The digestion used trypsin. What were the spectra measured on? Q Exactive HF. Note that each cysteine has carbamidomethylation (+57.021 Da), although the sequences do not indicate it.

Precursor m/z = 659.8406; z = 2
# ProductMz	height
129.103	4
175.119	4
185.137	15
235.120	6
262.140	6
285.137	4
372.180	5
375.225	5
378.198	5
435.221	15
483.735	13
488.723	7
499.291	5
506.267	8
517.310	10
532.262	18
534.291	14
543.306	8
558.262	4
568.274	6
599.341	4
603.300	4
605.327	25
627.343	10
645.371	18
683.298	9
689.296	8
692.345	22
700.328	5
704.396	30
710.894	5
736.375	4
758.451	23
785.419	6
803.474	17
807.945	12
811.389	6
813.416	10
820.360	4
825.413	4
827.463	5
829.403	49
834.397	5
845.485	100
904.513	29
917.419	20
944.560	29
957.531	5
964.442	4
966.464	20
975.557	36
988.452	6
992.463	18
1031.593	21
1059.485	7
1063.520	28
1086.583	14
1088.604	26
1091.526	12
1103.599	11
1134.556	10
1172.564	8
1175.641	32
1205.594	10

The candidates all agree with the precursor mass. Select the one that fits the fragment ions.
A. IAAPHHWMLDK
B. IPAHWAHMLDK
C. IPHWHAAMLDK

Choose A, IAAPHHWMLDK. Per candidate, the matched b and y ions number 15 for A, 8 for B and 8 for C.

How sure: firm
What each peak is: y1-H2O = 129.103, y2 = 262.140, internal PHH = 372.180, y3 = 375.225, y7++ = 483.735, y4 = 506.267, y8++ = 532.262, internal PHHW = 558.262, internal HWML = 568.274, a6 = 599.341, y10++ = 603.300, b6 = 627.343, internal PHHWM = 689.296, y5 = 692.345, a7 = 785.419, y6-H2O = 811.389, b7 = 813.416, y6 = 829.403, y7 = 966.464, y8 = 1063.520, y9 = 1134.556, b10 = 1172.564, y10 = 1205.594
Apparently also in the isolation window: VLQATVVAVGSGSK, charge 2, m/z 658.38; its peaks: y4 = 378.198, y5 = 435.221, y6 = 534.291, y7 = 605.327, y8 = 704.396, y10 = 904.513